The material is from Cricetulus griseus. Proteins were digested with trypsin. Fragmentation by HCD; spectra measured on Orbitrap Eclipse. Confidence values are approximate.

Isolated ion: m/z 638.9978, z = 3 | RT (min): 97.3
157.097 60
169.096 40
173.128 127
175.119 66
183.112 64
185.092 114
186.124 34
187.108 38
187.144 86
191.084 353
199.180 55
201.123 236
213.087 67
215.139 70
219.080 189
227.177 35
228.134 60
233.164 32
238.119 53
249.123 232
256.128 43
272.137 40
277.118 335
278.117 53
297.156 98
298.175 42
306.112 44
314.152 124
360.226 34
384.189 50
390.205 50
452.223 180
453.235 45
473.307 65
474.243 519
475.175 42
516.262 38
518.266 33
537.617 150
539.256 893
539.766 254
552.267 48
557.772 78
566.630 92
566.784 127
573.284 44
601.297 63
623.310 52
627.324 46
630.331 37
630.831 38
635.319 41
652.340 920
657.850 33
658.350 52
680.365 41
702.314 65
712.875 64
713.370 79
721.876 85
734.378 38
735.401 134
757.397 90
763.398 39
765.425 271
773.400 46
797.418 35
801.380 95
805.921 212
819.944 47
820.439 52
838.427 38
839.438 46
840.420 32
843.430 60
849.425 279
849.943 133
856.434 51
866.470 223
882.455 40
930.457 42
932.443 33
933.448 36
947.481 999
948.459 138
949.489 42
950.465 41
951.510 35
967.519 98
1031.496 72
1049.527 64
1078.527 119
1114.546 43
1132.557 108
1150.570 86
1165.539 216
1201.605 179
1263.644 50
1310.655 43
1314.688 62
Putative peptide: FELSKEDVTTLLSYNR
Probability: 99%
Next best: none
Formula: C85H135N21O29
Calculated monoisotopic mass: 1913.9735 Da
Explained intensity: 37%
Cleavages seen: 11 of 15
Source protein: aldose reductase (Akr1b1, G3HH30)
Protein's organism: Cricetulus griseus
Neutral mass: 1913.972 Da
Specificity: one end was not made by the enzyme
Residues whose order the peaks leave open: F1-E2, S4-K5, D7-V8, Y14-N15
Fragment assignments: {"y1": 175.119, "y3": 452.223, "y4": 539.256, "y5": 652.340, "y6": 765.425, "y7": 866.470, "y8": 967.519, "y11": 1310.655, "y13 2+": 763.398, "y14 2+": 819.944, "b2": 277.118, "b3": 390.205, "b6": 734.378, "b8": 948.459, "b9": 1049.527, "b10": 1150.570, "b11": 1263.644, "y2-NH3": 272.137, "y5-NH3": 635.319, "b8-H2O": 930.457, "b9-H2O": 1031.496, "b9-H2O 2+": 516.262, "b10-H2O": 1132.557, "b10-H2O 2+": 566.784, "b12-NH3 2+": 680.365, "a2": 249.123, "y14 2+ iso1": 820.439}